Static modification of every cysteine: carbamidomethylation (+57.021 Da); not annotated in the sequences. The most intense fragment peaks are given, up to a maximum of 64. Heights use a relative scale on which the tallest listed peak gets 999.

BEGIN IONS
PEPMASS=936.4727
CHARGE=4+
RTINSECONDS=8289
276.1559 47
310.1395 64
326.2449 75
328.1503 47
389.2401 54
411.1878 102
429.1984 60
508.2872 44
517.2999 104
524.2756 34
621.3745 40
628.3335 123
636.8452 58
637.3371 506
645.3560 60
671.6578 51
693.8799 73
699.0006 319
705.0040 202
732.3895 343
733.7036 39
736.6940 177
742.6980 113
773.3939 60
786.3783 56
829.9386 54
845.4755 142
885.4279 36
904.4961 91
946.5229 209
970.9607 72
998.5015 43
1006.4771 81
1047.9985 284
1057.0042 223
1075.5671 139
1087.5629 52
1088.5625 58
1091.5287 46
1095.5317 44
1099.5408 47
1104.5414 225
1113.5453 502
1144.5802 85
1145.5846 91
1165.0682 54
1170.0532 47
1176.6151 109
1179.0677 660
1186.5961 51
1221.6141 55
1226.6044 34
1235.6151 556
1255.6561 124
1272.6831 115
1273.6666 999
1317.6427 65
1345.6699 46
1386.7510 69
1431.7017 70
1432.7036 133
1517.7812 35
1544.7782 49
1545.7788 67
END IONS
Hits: {"VISHAISEHVEDAGVHSGDATLMLPTQ(+0.98)TISQGAIEK": "very strong"}
Modified residues: deamidation on Q27 | Precursor mass error: +2.6 ppm | Backbone bonds with an ion: 19 of 35 | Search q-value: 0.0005 | Taxon: Mus musculus | Precursor neutral mass: 3741.862 Da | Order taken from the database: V1-A5, S7-D12, A13-V15, H16-D19, G32-A33, E35-K36
Assigned peaks: y2 (276.1559), int. PTQ(+0.98)-H2O (310.1395), int. PTQ(+0.98) (328.1503), y3 (389.2401), int. PTQ(+0.98)T (429.1984), b5 (508.2872), y5 (517.2999), b6 (621.3745), y6-NH3 (628.3335), y12²⁺ (637.3371), y6 (645.3560), y13²⁺ (693.8799), b21³⁺ (705.0040), y7 (732.3895), y21³⁺ (733.7036), b22³⁺ (742.6980), b23³⁺ (786.3783), y8 (845.4755), y9 (946.5229), b19²⁺ (970.9607), b20²⁺ (1006.4771), b21-H2O²⁺ (1047.9985), b21²⁺ (1057.0042), y10 (1075.5671), b22-H2O²⁺ (1104.5414), b22²⁺ (1113.5453), b23-H2O²⁺ (1170.0532), y11 (1176.6151), b23²⁺ (1179.0677), b24-H2O²⁺ (1226.6044), b24²⁺ (1235.6151), y12-H2O (1255.6561), y12 (1273.6666), b12 (1317.6427), y13 (1386.7510), y14 (1517.7812), b15 (1544.7782), b15 13C (1545.7788)

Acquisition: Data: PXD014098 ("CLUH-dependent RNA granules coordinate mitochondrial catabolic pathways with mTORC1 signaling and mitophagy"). Taxon: Mus musculus. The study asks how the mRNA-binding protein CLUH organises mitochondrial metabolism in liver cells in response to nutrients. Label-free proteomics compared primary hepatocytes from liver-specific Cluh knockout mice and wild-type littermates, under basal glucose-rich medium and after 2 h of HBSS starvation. Sample conditions: material: primary hepatocytes; genotype: liver-specific Cluh knockout. Digested with trypsin. Instrument used: Q Exactive. Fragmentation used: HCD.